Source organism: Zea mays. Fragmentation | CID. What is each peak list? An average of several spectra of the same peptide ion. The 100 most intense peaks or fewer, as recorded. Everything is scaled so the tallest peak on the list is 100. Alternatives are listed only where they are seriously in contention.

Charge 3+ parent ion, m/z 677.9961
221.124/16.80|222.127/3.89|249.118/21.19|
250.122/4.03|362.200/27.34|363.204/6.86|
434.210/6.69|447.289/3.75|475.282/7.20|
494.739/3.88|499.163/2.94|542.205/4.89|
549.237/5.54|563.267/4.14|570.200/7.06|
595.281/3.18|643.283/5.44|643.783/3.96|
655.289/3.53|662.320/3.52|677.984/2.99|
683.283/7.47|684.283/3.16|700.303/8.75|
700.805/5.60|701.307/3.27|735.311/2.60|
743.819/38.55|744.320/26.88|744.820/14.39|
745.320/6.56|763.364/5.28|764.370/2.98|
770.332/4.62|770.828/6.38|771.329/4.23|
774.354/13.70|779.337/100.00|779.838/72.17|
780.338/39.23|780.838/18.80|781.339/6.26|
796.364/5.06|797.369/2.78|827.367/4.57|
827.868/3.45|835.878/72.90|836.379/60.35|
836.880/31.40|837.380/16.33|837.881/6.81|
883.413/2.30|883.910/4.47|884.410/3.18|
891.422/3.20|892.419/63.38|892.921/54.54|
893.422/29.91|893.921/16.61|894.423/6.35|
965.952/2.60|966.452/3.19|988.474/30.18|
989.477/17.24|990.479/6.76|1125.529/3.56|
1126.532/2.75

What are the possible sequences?
TFLIASNC[Carbamidomethyl]HPQTIDVC[Carbamidomethyl]R (confidence 0.99)

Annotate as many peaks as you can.
434.210: y3, 549.237: y4, 662.320: y5, 763.364: y6, 891.422: y7, 988.474: y8, 494.739: y8^2+, 1125.529: y9, 563.267: y9^2+, 643.283: y10^2+, 700.303: y11^2+, 743.819: y12^2+, 779.337: y13^2+, 835.878: y14^2+, 892.419: y15^2+, 595.281: y15^3+, 965.952: y16^2+, 249.118: b2, 362.200: b3, 475.282: b4, 735.311: y12-NH3^2+, 770.332: y13-H2O^2+, 770.828: y13-NH3^2+, 827.367: y14-NH3^2+, 883.413: y15-H2O^2+, 883.910: y15-NH3^2+, 221.124: a2, 447.289: a4, 677.984: precursor^3+, 499.163: internal SNC[Carbamidomethyl]H, 222.127: a2 13C, 250.122: b2 13C, 363.204: b3 13C, 643.783: y10^2+ 13C, 700.805: y11^2+ 13C, 701.307: y11^2+ 13C2, 744.320: y12^2+ 13C, 744.820: y12^2+ 13C2, 745.320: y12^2+ 13C3, 764.370: y6 13C, 771.329: y13-NH3^2+ 13C, 779.838: y13^2+ 13C, 780.338: y13^2+ 13C2, 780.838: y13^2+ 13C3, 827.868: y14-NH3^2+ 13C, 836.379: y14^2+ 13C, 836.880: y14^2+ 13C2, 837.380: y14^2+ 13C3, 884.410: y15-NH3^2+ 13C, 892.921: y15^2+ 13C, 893.422: y15^2+ 13C2, 893.921: y15^2+ 13C3, 966.452: y16^2+ 13C, 989.477: y8 13C, 990.479: y8 13C2, 1126.532: y9 13C